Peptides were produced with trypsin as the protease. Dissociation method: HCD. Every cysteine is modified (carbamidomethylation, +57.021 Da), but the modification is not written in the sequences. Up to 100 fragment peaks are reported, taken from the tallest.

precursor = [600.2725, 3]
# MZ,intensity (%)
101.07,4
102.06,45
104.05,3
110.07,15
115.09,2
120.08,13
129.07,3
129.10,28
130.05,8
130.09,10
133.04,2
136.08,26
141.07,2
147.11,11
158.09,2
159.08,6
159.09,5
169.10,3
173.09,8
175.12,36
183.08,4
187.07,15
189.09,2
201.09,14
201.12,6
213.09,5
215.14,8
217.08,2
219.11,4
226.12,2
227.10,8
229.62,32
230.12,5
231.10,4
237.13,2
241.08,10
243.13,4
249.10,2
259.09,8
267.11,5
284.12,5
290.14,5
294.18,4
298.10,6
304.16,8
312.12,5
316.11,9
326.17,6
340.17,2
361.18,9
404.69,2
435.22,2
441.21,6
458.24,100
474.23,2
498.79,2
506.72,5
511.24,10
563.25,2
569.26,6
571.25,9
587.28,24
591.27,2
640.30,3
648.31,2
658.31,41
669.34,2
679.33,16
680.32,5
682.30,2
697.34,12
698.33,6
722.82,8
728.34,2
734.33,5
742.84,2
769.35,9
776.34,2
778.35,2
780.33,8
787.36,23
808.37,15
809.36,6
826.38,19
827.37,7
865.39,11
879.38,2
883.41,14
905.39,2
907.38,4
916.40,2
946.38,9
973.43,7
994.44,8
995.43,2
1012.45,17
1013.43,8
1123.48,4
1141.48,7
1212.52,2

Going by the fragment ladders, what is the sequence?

Precursor m/z 600.2725 at 3+ works out to 1797.796 Da neutral mass.

y series from the C-terminal end, starting value H2O + H+ (19.018):
y1 175.12: +156.10 = R
y2 290.14: +115.02 = D
y3 361.18: +71.04 = A
y4 458.24: +97.06 = P
y5 587.28: +129.04 = E
y6 658.31: +71.03 = A
y7 787.36: +129.05 = E
y8 916.40: +129.04 = E
y9 973.43: +57.03 = G
MH+ exceeds the last y ion by 825.37, corresponding to an unresolved gap

b series (read from the N-terminus; start 1.007, a proton):
b? 697.34: +696.33 = an unresolved gap
b? 826.38: +129.04 = E
b? 883.41: +57.03 = G
b? 1012.45: +129.04 = E
b? 1141.48: +129.03 = E
b? 1212.52: +71.04 = A

From these steps alone: [696.33]EGEEAEPADR.

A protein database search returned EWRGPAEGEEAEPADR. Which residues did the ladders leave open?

696.33: EWRGPA, 696.334 by calculation
Calculated mass 1797.792 Da; observed 1797.796 Da.

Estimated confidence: firm, 99%
Interpreted peaks:
y1: 175.12
y2: 290.14
y3: 361.18
y4: 458.24
y4(2+): 229.62
y5: 587.28
y6: 658.31
y7: 787.36
y8: 916.40
y9: 973.43
b6: 697.34
b7: 826.38
b8: 883.41
b9: 1012.45
b9(2+): 506.72
b10: 1141.48
b10(2+): 571.25
b11: 1212.52
y1-17: 158.09
y4-17: 441.21
y5-18: 569.26
y6-18: 640.30
y7-18: 769.35
b4-18: 511.24
b6-18: 679.33
b6-17: 680.32
b6-18(2+): 340.17
b7-18: 808.37
b7-17: 809.36
b7-18(2+): 404.69
b8-18: 865.39
b9-18: 994.44
b9-17: 995.43
b10-18: 1123.48
a1: 102.06
a6: 669.34
EG-28 internal: 159.08
PA internal: 169.10
AE-28 internal: 173.09
AE-18 internal: 183.08
EG internal: 187.07
AE internal: 201.09
GPA internal: 226.12
EP internal: 227.10
EE-28 internal: 231.10
EE-18 internal: 241.08
EE internal: 259.09
PAD internal: 284.12
EGE-18 internal: 298.10
EGE internal: 316.11
Imm-W: 159.09